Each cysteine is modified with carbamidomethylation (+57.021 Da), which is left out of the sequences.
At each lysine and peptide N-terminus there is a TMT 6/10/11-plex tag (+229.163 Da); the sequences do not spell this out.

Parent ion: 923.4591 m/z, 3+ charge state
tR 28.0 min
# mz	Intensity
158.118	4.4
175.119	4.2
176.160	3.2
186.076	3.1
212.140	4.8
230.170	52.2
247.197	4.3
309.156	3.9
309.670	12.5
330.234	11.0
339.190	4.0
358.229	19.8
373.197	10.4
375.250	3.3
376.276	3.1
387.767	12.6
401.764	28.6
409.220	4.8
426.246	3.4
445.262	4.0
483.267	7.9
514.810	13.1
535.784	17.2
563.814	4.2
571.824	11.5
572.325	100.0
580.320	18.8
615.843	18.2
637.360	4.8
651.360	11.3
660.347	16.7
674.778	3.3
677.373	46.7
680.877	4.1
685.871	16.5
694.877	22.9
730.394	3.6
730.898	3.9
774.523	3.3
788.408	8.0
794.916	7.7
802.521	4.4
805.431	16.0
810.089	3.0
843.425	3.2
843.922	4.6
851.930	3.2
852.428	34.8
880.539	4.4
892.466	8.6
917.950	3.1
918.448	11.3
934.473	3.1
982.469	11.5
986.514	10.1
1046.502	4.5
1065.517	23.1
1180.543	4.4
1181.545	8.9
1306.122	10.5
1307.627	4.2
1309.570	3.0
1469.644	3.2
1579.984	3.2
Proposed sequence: QSKPEDSASAEDMEQPPGPGPR (0.99)
Elemental formula: C110[13C]8H188N30[15N]2O42S; Calculated monoisotopic mass: 2767.3489 Da; Error: +2.4 ppm; Matched intensity: 76%; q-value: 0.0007; Taxon: Mus musculus; Order taken from the database: P4-E5, P19-P21
Marked peaks: y_1 at 175.12, y_4 at 426.25, y_5 at 483.27, y_6 at 580.32, y_7 at 677.37, y_7++ at 339.19, y_8 at 805.43, y_9 at 934.47, y_10 at 1065.52, y_11 at 1180.54, b_1 at 358.23, b_2 at 445.26, b_3 at 802.52, b_3++ at 401.76, b_5++ at 514.81, b_6++ at 572.33, b_7++ at 615.84, b_8++ at 651.36, b_9++ at 694.88, b_10++ at 730.39, b_11++ at 794.92, b_12++ at 852.43, b_13++ at 917.95, b_14++ at 982.47, b_15++ at 1046.50, y_4-NH3 at 409.22, y_7-NH3 at 660.35, y_8-NH3 at 788.41, b_6-NH3++ at 563.81, b_9-H2O++ at 685.87, b_12-H2O++ at 843.43, b_12-NH3++ at 843.92, a_1 at 330.23, a_3 at 774.52, int. PGPG at 309.16, intact tag at 230.17, b_10++ M+1 at 730.90

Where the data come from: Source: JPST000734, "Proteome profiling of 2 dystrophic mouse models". In terms of species, the sample is from Mus musculus. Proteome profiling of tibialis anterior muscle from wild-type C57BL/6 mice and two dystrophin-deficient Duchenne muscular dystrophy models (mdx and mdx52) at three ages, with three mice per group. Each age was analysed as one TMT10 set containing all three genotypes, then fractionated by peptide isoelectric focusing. Recorded for this sample: strain: C57BL/6 background; material: tibialis anterior muscle; health: mixed: healthy and Duchenne muscular dystrophy models; multiplexed genotypes: wild type, mdx, mdx52 (3 mice each); fraction: IEF fraction 29. Proteins were proteolysed with trypsin. The spectra come from Q Exactive, and fragmentation was by HCD.